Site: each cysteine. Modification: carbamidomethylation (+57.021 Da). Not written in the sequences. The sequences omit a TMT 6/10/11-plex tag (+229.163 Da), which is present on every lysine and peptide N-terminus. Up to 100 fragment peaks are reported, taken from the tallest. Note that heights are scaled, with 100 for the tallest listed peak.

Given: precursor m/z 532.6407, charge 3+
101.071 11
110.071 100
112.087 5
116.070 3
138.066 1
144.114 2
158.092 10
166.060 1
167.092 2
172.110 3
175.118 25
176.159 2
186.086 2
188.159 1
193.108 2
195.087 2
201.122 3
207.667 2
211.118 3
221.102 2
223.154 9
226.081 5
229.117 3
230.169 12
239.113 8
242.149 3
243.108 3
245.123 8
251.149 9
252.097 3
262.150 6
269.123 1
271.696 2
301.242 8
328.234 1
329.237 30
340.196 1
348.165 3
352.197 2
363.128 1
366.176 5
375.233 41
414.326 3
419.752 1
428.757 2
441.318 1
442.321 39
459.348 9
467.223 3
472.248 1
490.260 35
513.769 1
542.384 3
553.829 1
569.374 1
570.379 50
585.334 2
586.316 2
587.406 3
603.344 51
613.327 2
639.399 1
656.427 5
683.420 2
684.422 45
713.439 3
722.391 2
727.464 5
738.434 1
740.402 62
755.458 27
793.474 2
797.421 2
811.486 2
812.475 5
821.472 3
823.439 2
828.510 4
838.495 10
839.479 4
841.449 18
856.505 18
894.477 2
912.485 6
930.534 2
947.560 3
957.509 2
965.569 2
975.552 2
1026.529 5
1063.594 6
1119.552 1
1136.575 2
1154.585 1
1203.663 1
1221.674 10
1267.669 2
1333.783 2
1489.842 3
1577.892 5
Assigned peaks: 110.07 Imm-H, 740.40 y6+, 603.34 y5+, 570.38 b3+, 684.42 b4+, 375.23 y3+, 442.32 b2+, 490.26 y4+, 329.24 b1+, 755.46 b5+, 175.12 y1+, 856.51 b6+, 841.45 y7+, 230.17 whole tag, 101.07 Imm-Q, 838.50 b6-H2O+, 158.09 y1-NH3+, 1221.67 b9+, 223.15 internal HL-CO, 251.15 internal HL, 301.24 a1+, 245.12 y2-NH3+, 239.11 internal TH, 912.49 y8+, 262.15 y2+, 727.46 a5+, 656.43 a4+, 1026.53 y9+, 366.18 internal HLD, 112.09 Imm-R-NH3, 828.51 a6+, 839.48 b6-NH3+, 542.38 a3+, 211.12 internal TH-CO, 414.33 a2+, 201.12 internal LS, 229.12 internal LD, 243.11 internal QN, 242.15 internal IQ, 467.22 internal THLD, 823.44 y7-H2O+, 975.55 b7-H2O+, 1267.67 y11+, 585.33 y5-H2O+, 894.48 y8-H2O+, 1136.58 y10-H2O+, 352.20 internal THL, 722.39 y6-H2O+, 221.10 internal TH-H2O, 586.32 y5-NH3+, 186.09 internal NA, 1154.59 y10+, 472.25 y4-H2O+, 513.77 y9++, 553.83 b8++, 1203.66 b9-H2O+, 738.43 b5-NH3+
Leading candidate: VIQNATHLDLSR [99%]
Modifications: only the fixed ones | Formula: C66[13C]4H119N20[15N]O21 | Calculated mass: 1594.8994 Da | Explained intensity: 87% | Cleavages seen: 11 of 11 | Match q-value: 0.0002 | Order not shown by the fragments: none

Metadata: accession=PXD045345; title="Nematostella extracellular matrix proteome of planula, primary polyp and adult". Taxon: Nematostella vectensis. The sample: material: decellularized mesoglea (extracellular matrix). The protease here was trypsin. The peptides were measured on Q Exactive.